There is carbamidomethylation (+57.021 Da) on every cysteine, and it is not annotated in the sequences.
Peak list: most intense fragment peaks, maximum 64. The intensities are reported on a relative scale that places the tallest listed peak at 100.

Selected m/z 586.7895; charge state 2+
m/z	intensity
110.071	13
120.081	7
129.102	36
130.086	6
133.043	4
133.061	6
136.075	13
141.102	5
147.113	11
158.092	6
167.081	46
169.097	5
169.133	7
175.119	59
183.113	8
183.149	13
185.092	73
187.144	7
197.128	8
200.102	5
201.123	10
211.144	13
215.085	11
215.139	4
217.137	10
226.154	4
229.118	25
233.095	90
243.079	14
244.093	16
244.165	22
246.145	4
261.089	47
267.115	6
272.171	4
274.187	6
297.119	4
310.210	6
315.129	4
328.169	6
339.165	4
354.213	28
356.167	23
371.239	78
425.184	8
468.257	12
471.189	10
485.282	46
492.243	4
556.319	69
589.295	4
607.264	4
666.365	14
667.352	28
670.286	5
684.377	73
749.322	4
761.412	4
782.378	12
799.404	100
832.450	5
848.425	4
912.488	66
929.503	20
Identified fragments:
- 175.12: y1 +R
- 274.19: y2 +V
- 371.24: y3 +P
- 485.28: y4 +N
- 556.32: y5 +A
- 684.38: y6 +Q
- 799.40: y7 +D
- 912.49: y8 +L
- 261.09: b2 +EM
- 158.09: y1-NH3
- 354.21: y3-NH3
- 468.26: y4-NH3
- 667.35: y6-NH3
- 782.38: y7-NH3
- 243.08: b2-H2O
- 356.17: b3-H2O
- 471.19: b4-H2O
- 670.29: b6-H2O
- 233.10: a2
- 169.13: internal PV-CO
- 197.13: internal PV
- 200.10: internal QA
- 201.12: internal LD-CO
- 229.12: internal LD
- 244.09: internal DQ
- 315.13: internal DQA
Suggested sequence: EMLDQANPVR 99%
PTMs: none; Calculated monoisotopic mass: 1171.5656 Da; Error: -0.9 ppm; Cleavages seen: 8 of 9; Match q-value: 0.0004; Neutral mass: 1171.564 Da

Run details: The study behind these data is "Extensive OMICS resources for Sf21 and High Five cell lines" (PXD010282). Species listed for the study: Spodoptera frugiperda and Trichoplusia ni. Sample conditions: strain: Sf21; material: cells; extract: tryptic peptides, high pH reversed-phase prefractionated; method: MaxQuant Andromeda peak list, HCD FTMS. Digestion of the proteins employed trypsin. These are deconvoluted peaks, so an ion of higher charge, the precursor included, can appear at its 1+ m/z.